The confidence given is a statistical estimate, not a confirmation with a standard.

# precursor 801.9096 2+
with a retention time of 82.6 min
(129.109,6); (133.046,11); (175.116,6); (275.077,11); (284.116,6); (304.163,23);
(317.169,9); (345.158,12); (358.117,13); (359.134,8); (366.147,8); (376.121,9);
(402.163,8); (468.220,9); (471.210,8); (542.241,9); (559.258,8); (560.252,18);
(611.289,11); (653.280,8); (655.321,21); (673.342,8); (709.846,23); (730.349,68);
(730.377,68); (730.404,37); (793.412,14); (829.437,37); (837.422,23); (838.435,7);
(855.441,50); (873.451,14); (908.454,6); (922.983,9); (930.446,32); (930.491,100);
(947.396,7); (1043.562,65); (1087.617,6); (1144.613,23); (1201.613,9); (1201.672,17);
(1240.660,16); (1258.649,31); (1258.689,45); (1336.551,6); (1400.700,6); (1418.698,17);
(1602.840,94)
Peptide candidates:
1. ALC(cam)GGTITVPTIDER (prob. 99%)
Mods: carbamidomethylation on C3; Monoisotopic mass: 1601.8083 Da; Matched intensity: 54%; Cleavages seen: 9 of 14; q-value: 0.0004; Measured neutral mass: 1601.805 Da; Order not shown by the fragments: A1-L2, P10-D13
Annotated peaks: y1 175.116, y2 304.163, a3 317.169, b3 345.158, y3-NH3 402.163, b6-H2O 542.241, b6 560.252, b7-H2O 655.321, b7 673.342, y13++ 709.846, y6 730.377, parent-NH3++ 793.412, y7 829.437, b9-H2O 855.441, b9 873.451, y8 930.491, y9 1043.562, y10 1144.613, y12-H2O 1240.660, y12 1258.649, y13-H2O 1400.700, y13 1418.698

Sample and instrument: Sample source (organism): Fasciola hepatica. The sample: material: extracellular vesicles from excretory-secretory products; time: adult stage, 5 h culture; extract: gravity flow dialysis isolation. Protease: trypsin.